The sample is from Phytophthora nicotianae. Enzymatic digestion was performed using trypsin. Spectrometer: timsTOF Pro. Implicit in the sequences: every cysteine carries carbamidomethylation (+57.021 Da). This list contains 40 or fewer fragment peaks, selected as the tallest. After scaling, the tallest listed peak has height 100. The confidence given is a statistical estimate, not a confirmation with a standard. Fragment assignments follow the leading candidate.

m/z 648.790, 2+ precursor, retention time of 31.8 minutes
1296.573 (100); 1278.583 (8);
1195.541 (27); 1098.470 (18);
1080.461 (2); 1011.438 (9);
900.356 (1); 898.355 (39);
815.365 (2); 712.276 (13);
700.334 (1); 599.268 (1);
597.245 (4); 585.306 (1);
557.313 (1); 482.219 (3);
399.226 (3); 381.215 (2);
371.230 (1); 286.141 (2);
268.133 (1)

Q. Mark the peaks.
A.
mz,ion
482.219,y3 +FCR
597.245,y4 +D
712.276,y5 +D
898.355,y6 +W
1011.438,y7 +I
1098.470,y8 +S
286.141,b3 +TPS
399.226,b4 +I
585.306,b5 +W
700.334,b6 +D
815.365,b7 +D
1080.461,y8-H2O
268.133,b3-H2O
381.215,b4-H2O
371.230,a4
557.313,a5
1296.573,precursor

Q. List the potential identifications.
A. TPSIWDDFCR - 99%

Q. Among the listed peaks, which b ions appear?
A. b3, b4, b5, b6 and b7.

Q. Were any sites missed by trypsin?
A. Zero.